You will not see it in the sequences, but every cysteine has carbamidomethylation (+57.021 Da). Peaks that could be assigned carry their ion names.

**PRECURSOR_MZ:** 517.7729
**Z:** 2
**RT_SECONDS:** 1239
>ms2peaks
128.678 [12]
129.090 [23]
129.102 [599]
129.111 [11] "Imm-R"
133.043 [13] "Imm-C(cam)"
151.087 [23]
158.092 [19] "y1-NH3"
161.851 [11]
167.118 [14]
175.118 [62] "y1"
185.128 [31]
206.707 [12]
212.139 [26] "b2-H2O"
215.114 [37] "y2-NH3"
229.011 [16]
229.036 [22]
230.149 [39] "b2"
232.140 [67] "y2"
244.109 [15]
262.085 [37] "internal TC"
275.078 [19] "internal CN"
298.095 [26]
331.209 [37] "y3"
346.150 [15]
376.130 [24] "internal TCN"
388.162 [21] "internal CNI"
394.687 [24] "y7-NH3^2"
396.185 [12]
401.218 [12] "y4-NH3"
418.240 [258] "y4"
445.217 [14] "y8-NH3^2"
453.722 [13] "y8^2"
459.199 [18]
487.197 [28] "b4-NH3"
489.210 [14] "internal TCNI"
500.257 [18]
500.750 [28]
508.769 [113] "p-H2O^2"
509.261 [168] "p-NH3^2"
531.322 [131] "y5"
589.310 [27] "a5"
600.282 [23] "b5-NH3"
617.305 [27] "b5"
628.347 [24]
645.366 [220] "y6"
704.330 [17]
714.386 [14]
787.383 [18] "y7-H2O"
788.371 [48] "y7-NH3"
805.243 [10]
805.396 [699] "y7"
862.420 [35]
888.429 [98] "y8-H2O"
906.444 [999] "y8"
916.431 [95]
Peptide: KTCNISVGR (prob. 99%)
PTMs: only the fixed ones
Precursor mass error: -2.5 ppm
Intensity explained: 75%
Cleavages seen: 8 of 8
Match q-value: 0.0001
Observed mass: 1033.531 Da
Residues the ladder does not order: none

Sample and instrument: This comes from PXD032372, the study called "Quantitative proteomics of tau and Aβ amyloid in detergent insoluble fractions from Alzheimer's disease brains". The origin of the sample is Homo sapiens. Sample details: material: frontal cortex; clinical group: Alzheimer's disease. The protease here was Lys-N. These are HCD spectra acquired on Orbitrap Eclipse.